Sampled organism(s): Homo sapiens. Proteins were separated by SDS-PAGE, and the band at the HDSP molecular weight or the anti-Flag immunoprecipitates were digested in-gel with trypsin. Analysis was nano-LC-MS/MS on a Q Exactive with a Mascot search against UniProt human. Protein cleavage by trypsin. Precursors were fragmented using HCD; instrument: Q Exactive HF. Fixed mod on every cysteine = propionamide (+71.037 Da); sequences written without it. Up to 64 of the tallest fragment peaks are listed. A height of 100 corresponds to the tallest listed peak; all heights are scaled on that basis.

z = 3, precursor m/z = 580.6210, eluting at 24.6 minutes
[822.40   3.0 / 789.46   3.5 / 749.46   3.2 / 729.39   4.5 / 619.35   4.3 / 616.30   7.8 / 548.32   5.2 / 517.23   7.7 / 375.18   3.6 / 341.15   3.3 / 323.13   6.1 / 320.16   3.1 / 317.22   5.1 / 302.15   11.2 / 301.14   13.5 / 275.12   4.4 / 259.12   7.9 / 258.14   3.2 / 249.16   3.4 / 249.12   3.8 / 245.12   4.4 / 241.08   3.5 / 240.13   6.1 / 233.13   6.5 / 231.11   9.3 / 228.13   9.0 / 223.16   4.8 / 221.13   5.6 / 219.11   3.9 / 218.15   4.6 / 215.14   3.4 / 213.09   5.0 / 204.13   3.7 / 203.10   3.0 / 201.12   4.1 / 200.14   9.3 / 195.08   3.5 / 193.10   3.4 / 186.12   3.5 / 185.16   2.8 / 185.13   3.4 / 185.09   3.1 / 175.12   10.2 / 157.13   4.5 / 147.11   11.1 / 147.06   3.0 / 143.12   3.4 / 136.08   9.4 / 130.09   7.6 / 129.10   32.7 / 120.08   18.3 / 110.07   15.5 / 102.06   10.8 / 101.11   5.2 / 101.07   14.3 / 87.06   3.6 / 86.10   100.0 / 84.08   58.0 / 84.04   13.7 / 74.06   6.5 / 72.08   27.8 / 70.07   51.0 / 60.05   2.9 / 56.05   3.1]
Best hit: HHNQPYCGIAPYIR
Confidence: highly likely
Lower-ranked matches: none close
PTMs: only the fixed ones; Calculated monoisotopic mass: 1738.8362 Da; Bonds covered: 6 of 13; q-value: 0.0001; Protein match: U1 small nuclear ribonucleoprotein 70 kDa (SNRNP70, P08621); Organism: Homo sapiens; Observed mass: 1738.841 Da
Peak labels:
- imm. L/I, 86.10
- imm. P, 70.07
- imm. H, 110.07
- imm. Q, 101.07
- imm. Q-NH3, 84.04
- y1, 175.12
- imm. Y, 136.08
- b4++, 259.12
- b4, 517.23
- y4, 548.32
- b2, 275.12
- y5, 619.35
- imm. N, 87.06
- y7, 789.46